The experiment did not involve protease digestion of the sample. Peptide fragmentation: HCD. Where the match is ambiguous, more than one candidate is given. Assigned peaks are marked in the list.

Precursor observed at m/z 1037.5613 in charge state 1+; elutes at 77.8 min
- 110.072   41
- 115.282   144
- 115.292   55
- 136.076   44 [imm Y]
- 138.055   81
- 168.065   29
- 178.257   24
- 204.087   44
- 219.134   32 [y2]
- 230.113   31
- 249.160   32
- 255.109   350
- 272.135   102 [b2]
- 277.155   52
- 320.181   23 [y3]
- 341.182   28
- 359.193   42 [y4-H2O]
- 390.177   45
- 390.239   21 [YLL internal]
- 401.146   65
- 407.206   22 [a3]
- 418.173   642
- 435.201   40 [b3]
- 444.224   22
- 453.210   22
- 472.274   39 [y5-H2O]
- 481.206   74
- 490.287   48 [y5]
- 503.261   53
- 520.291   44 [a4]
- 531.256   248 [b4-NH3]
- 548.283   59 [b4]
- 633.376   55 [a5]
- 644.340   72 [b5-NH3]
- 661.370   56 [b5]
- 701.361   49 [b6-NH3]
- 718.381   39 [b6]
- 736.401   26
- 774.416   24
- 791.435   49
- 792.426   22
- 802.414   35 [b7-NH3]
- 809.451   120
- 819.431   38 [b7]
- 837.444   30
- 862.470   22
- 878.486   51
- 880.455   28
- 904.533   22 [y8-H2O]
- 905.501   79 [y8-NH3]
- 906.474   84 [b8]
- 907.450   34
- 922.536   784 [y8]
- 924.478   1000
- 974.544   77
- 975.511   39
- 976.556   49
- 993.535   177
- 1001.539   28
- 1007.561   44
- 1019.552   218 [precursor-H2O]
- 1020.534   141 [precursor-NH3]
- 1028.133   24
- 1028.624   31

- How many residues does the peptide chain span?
  It contains 9 residues.

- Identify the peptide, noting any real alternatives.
  DRYLLGTSL
Assignment confidence: 99%